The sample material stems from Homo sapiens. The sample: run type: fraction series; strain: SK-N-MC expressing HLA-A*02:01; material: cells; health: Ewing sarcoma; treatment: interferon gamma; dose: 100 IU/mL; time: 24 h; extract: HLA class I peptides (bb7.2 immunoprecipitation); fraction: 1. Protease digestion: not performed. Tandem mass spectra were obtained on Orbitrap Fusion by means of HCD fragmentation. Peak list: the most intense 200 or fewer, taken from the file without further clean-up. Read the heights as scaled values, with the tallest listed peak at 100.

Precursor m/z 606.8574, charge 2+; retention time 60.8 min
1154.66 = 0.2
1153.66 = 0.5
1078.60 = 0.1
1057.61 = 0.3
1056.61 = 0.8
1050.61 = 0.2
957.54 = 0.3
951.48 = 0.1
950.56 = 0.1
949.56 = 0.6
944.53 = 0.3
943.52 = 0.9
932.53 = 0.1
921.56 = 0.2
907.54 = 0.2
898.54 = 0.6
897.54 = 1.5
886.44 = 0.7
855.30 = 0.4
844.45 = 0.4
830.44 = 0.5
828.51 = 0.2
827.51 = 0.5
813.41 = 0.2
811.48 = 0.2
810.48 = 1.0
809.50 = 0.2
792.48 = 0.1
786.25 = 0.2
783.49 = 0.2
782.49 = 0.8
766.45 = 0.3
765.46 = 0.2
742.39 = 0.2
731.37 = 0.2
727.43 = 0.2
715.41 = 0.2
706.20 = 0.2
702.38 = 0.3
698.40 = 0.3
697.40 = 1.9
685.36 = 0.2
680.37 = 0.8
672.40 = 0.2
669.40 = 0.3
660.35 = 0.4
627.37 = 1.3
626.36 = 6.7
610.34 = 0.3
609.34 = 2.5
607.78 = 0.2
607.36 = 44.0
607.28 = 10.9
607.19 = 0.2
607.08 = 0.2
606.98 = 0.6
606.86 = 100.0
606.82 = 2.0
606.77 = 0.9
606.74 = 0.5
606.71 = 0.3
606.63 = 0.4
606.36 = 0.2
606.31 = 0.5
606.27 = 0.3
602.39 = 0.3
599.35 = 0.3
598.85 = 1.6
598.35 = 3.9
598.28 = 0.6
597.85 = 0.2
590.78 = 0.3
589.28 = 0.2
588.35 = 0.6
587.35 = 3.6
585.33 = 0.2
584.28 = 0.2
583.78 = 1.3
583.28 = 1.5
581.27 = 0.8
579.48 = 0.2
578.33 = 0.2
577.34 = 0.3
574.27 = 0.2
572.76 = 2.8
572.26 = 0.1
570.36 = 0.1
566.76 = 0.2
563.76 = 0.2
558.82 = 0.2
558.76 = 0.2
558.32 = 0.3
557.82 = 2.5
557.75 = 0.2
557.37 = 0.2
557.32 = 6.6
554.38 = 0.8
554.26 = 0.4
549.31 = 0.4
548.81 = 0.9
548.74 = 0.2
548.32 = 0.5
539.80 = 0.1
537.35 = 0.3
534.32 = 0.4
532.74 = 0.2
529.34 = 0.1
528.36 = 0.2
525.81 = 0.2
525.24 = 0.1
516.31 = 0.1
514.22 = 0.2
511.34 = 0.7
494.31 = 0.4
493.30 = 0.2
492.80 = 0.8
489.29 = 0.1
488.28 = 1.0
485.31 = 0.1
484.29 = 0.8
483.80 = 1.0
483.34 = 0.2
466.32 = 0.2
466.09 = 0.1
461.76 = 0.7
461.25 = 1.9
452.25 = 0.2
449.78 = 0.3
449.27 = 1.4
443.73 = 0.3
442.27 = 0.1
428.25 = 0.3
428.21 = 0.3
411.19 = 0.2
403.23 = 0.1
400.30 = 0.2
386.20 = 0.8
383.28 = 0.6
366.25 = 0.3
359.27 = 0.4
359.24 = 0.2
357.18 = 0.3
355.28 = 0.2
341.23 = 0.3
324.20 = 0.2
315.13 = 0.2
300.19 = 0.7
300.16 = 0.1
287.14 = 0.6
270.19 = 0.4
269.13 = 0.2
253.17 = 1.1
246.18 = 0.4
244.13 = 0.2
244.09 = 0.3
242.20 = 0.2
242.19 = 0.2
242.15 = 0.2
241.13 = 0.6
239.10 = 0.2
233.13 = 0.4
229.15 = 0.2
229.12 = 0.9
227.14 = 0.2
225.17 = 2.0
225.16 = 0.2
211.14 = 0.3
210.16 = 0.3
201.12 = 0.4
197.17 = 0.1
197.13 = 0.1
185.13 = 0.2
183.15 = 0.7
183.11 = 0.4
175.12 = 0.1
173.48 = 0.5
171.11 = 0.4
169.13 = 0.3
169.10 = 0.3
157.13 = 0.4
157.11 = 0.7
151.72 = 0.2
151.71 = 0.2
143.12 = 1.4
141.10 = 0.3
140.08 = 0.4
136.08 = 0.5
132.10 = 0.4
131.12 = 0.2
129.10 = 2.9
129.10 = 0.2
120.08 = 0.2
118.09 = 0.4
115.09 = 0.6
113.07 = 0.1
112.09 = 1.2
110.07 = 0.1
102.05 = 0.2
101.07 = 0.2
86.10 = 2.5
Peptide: RLLQDAIREV - confident, 99%
Elemental formula: C52H93N17O16
Calculated monoisotopic mass: 1211.6986 Da
Precursor error: +1.3 ppm
Matched intensity: 54%
Bond coverage: 9 of 9
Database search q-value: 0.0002
Protein's organism: Homo sapiens
Order not fixed by the main ion series: none
Peak identities: 86.10 imm. L/I, 101.07 imm. Q, 102.05 imm. E, 112.09 imm. R-NH3, 118.09 y1, 229.12 y2-H2O, 242.20 a2, 253.17 b2-NH3, 270.19 b2, 300.16 internal DAI, 315.13 internal QDA, 341.23 internal AIR, 355.28 a3, 357.18 internal LQD, 366.25 b3-NH3, 383.28 b3, 386.20 y3-NH3, 403.23 y3, 428.21 internal LQDA, 483.34 a4, 483.80 b8 2+, 494.31 b4-NH3, 511.34 b4, 516.31 y4, 539.80 b9-NH3 2+, 548.32 b9 2+, 587.35 y5, 588.35 y5 isotope, 597.85 precursor-H2O 2+, 598.35 precursor-NH3 2+, 598.85 precursor-NH3 2+ isotope, 599.35 precursor-NH3 2+ 2nd isotope, 606.86 precursor 2+, 609.34 b5-NH3, 610.34 b5-NH3 isotope, 626.36 b5, 627.37 b5 isotope, 669.40 a6, 680.37 b6-NH3, 685.36 y6-NH3, 697.40 b6, 698.40 b6 isotope, 702.38 y6, 782.49 a7, 783.49 a7 isotope, 792.48 b7-H2O, 810.48 b7, 811.48 b7 isotope, 813.41 y7-NH3, 830.44 y7, 943.52 y8, 944.53 y8 isotope, 949.56 b8-NH3, 950.56 b8-NH3 isotope, 1056.61 y9, 1057.61 y9 isotope, 1078.60 b9-NH3